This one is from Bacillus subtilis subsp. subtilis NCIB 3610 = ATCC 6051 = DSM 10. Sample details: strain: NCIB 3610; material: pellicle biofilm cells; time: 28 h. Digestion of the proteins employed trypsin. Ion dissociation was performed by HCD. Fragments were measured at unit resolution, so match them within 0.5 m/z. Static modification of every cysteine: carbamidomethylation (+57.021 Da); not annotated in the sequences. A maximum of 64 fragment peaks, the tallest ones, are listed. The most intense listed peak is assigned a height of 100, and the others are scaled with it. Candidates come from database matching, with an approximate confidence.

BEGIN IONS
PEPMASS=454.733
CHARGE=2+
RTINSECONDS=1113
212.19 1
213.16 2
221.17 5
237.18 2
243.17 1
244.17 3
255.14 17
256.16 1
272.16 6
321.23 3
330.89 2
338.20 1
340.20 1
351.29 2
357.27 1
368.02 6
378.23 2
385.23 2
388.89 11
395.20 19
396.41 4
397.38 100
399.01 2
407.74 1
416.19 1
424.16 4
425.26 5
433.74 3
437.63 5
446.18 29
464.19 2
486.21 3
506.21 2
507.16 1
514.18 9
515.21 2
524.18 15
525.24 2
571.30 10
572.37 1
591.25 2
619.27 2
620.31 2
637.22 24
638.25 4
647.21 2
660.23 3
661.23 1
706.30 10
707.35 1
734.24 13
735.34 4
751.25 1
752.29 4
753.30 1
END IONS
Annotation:
  395.20 y3
  524.18 y4
  637.22 y5
  397.38 y6^2
  272.16 b2
  514.18 b4
  571.30 b5
  734.24 b6
  321.23 y2-NH3
  378.23 y3-NH3
  619.27 y5-H2O
  255.14 b2-NH3
  368.02 b3-NH3
  244.17 a2
  486.21 a4
  706.30 a6
  515.21 b4+i
  525.24 y4+i
  572.37 b5+i
  638.25 y5+i
  735.34 b6+i
Putative IDs: {"DRLEGYR": "99%"}
Calculated mass: 907.4512 Da
Intensity explained: 70%
Cleavages seen: 6 of 6
Protein match: SPbeta prophage-derived disulfide bond formation protein A (bdbA, P68569)
Taxon: Bacillus subtilis
Precursor neutral mass: 907.451 Da
Order not fixed by the main ion series: none